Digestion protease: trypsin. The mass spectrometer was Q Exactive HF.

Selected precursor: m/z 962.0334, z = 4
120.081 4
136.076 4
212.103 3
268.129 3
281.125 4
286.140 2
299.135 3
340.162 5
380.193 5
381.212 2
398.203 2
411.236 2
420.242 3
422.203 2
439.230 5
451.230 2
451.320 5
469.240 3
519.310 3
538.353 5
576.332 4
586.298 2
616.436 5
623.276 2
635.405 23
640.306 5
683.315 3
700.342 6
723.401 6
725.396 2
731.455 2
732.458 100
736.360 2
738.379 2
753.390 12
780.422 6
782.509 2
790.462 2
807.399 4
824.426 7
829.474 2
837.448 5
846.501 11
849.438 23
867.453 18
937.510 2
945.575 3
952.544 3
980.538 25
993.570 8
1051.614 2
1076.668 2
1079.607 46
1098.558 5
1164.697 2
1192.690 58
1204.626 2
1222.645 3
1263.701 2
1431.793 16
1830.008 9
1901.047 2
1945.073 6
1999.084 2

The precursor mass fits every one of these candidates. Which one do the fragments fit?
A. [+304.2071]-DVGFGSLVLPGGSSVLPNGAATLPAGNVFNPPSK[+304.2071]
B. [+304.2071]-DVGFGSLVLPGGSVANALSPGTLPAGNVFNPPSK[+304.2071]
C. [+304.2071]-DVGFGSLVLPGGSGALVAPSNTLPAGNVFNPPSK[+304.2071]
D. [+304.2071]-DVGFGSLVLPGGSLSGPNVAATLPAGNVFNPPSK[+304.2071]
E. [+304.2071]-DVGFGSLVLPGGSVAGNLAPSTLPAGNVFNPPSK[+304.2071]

Candidate E. b and y ion matches: 17 for A, 17 for B, 18 for C, 17 for D and 20 for E.

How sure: 99%
What each peak is: immonium F 120.081, int NP 212.103, int PST-H2O 268.129, int PST 286.140, int PGGS 299.135, int PAGN 340.162, int PGGSV 398.203, b1+ 420.242, int PAGNV 439.230, y1+ 451.320, int PGGSVA 469.240, b2+ 519.310, y2+ 538.353, b3+ 576.332, int PAGNVF 586.298, y3+ 635.405, b4+ 723.401, y4+ 732.458, b5+ 780.422, y5-NH3+ 829.474, y5+ 846.501, b6-H2O+ 849.438, b6+ 867.453, a7+ 952.544, b7+ 980.538, y6+ 993.570, a8+ 1051.614, b8+ 1079.607, a9+ 1164.697, b9+ 1192.690, y9+ 1263.701, y11+ 1431.793, y15+ 1830.008, y16+ 1901.047, b18+ 1945.073, b19-NH3+ 1999.084